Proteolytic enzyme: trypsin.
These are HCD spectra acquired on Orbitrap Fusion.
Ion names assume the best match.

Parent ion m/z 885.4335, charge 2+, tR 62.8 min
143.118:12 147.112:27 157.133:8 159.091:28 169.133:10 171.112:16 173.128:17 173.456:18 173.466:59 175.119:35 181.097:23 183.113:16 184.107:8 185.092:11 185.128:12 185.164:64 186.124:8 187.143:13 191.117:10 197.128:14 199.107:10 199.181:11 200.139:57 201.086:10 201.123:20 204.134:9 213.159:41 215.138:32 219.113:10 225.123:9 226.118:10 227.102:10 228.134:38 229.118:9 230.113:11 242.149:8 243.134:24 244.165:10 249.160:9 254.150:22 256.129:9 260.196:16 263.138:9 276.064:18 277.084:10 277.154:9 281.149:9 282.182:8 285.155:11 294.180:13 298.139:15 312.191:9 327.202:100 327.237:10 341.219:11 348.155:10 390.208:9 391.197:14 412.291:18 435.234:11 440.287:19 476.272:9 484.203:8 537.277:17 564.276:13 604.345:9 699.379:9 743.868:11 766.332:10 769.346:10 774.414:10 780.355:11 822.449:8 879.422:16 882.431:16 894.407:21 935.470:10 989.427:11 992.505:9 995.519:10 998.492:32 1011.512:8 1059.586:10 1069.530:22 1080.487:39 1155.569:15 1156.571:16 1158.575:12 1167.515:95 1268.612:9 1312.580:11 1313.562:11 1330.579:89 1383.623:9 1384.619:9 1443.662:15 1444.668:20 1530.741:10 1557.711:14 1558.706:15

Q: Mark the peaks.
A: 175.119: y1 +R, 390.208: y3 +SQ, 537.277: y4 +F, 780.355: y6 +NE, 894.407: y7 +N, 1080.487: y8 +W, 1167.515: y9 +S, 1330.579: y10 +Y, 1443.662: y11 +I, 1557.711: y12 +N, 213.159: b2 +VI, 327.202: b3 +N, 440.287: b4 +I, 1312.580: y10-H2O, 1313.562: y10-NH3, 185.164: a2, 412.291: a4, 341.219: int INI, 391.197: int NIY, 159.091: W immonium, 1444.668: y11 13C, 1558.706: y12 13C

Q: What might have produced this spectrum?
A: VINIYSWNNEFSQR (secure, 99%)

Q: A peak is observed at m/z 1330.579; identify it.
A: It is y10 at m/z 1330.579: the last 10 residues (YSWNNEFSQR), charge 1+.

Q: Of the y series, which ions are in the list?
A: y1, y3, y4, y6, y7, y8, y9, y10, y11 and y12.

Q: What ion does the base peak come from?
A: Assignment for m/z 327.202: b3, i.e. the first 3 residues (VIN), charge 1+.